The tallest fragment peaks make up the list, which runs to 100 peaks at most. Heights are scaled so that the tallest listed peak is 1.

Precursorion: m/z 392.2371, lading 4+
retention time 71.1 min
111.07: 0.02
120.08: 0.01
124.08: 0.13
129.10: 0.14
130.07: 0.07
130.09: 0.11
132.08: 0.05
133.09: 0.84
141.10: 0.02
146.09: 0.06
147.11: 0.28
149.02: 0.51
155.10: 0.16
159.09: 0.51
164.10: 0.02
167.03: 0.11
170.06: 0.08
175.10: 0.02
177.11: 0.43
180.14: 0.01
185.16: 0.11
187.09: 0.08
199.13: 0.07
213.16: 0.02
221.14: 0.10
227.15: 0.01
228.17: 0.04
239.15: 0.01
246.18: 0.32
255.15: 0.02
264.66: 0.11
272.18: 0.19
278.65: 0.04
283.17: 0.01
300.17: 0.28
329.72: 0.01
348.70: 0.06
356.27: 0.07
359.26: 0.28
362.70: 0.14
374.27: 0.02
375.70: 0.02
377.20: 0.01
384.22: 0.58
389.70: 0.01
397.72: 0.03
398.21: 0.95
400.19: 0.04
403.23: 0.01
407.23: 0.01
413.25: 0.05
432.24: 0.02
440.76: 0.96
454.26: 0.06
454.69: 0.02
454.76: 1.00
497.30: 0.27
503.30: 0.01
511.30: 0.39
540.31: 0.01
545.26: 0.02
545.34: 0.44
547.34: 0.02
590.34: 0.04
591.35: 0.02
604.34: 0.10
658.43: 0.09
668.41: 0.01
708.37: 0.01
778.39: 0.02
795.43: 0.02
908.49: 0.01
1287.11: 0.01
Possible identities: {"RQDRPAAILWLVK": "99%"}
Chemical formula: C72H120N22O17 | Error: -0.6 ppm | Share of listed intensity explained: 53% | Bond coverage: 9 of 12 | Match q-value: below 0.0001 | Organism: Paracoccus denitrificans | Observed mass: 1564.919 Da | Order not shown by the fragments: R1-D3, P5-A6
Peak annotations: 129.10 y(1)-H2O; 130.09 y(1)-NH3; 147.11 y(1); 159.09 imm W; 180.14 y(3)++; 185.16 internal LV-CO; 213.16 internal LV; 228.17 y(2)-H2O; 246.18 y(2); 264.66 y(4)-NH3++; 272.18 internal LW-CO; 278.65 b(4)++; 300.17 internal LW; 329.72 y(5)++; 359.26 y(3); 362.70 b(6)++; 389.70 b(7)-NH3++; 398.21 b(7)++; 400.19 b(3); 403.23 b(10)+++; 413.25 internal ILW; 454.76 b(8)++; 511.30 b(9)++; 545.34 y(4); 604.34 b(10)++; 658.43 y(5); 778.39 b(7)-NH3; 795.43 b(7)

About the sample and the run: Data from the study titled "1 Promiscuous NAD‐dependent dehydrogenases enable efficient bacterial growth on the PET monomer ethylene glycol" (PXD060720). The sample was sourced from Paracoccus denitrificans SD1. Proteins were subjected to digestion with trypsin. Data were collected with HCD fragmentation on Orbitrap Exploris 480.